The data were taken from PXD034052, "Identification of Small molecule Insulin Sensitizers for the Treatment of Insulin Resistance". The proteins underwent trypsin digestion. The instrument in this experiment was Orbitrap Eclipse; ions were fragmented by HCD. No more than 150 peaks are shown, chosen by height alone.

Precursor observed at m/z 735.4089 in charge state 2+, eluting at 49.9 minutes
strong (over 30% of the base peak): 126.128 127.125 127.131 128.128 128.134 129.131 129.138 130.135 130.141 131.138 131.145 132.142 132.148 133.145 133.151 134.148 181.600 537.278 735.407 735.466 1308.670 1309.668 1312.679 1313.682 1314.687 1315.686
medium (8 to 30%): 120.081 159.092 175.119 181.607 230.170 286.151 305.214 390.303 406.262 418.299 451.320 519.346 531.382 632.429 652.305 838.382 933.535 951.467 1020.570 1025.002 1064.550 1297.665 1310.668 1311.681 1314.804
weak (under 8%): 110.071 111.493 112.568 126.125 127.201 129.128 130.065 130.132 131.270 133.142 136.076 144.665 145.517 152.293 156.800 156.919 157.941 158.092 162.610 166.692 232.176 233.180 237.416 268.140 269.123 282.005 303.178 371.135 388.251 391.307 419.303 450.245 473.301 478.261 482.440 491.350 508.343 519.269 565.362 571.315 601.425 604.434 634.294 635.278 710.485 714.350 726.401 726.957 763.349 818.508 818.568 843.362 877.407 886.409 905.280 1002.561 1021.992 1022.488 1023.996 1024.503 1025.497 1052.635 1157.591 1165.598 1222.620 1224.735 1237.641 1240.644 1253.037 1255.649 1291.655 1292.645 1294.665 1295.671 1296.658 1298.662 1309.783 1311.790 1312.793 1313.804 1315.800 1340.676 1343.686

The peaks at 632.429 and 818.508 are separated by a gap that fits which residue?
The two peaks differ by 186.079; this matches tryptophan (W), residue mass 186.079.

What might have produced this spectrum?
{"[TMTpro]-TLLWDSFQR": 0.99}

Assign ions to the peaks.
120.081 imm. F
126.125 reporter
126.128 reporter
127.125 reporter
127.131 reporter
128.128 reporter
128.134 reporter
129.128 reporter
129.131 reporter
129.138 reporter
130.132 reporter
130.135 reporter
130.141 reporter
131.138 reporter
131.145 reporter
132.142 reporter
132.148 reporter
133.142 reporter
133.145 reporter
133.151 reporter
134.148 reporter
158.092 y1-NH3
159.092 imm. W
175.119 y1
286.151 y2-NH3
303.178 y2
305.214 tag ion
406.262 b1
450.245 y3
491.350 a2
519.269 y4-H2O
519.346 b2
537.278 y4
604.434 a3
632.429 b3
634.294 y5-H2O
635.278 y5-NH3
652.305 y5
726.401 prec-H2O++
735.407 prec++
818.508 b4
838.382 y6
933.535 b5
951.467 y7
1002.561 b6-H2O
1020.570 b6
1064.550 y8

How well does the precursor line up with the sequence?
m/z (calc) = 735.4072; error = +2.3 ppm.

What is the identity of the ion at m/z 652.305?
The peak at m/z 652.305 is y5: the last 5 residues (DSFQR), charge 1+.

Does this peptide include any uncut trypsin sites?
None present.

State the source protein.
HAUS augmin-like complex, subunit 6 (Haus6, Q6NV99), residues 745 to 753; it is shared, with other genes numbering 1.